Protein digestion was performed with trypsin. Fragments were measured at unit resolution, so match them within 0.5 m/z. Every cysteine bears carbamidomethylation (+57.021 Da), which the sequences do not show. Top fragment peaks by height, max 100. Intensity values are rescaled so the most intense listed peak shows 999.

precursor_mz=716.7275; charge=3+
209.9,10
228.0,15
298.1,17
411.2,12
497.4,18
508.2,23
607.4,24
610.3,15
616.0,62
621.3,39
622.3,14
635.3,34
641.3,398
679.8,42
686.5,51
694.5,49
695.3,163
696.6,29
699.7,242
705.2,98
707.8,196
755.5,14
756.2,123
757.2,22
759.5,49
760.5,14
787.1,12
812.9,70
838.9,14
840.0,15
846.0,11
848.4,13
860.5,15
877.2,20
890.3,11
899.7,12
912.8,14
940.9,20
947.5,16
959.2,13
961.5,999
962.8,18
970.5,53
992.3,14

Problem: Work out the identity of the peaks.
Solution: 759.5 [y(7)]; 607.4 [y(11) 2+]; 699.7 [y(13) 2+ +PS]; 756.2 [y(14) 2+ +L]; 812.9 [y(15) 2+ +I]; 961.5 [y(18) 2+ +PAE]; 641.3 [y(18) 3+]; 695.3 [b(13) 2+]; 970.5 [y(9)-H2O]; 621.3 [b(6)-NH3]; 686.5 [b(13)-H2O 2+]; 622.3 [b(6)-NH3 iso1]; 760.5 [y(7) iso1]

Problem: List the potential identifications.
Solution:
  QVPAEILPSPQKTPEVTASR: 0.99

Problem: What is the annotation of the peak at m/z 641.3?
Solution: The peak at m/z 641.3 is y(18) 3+: the last 18 residues (PAEILPSPQKTPEVTASR), charge 3+.

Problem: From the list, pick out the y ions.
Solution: y7, y11, y13, y14, y15 and y18.

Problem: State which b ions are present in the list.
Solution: b13.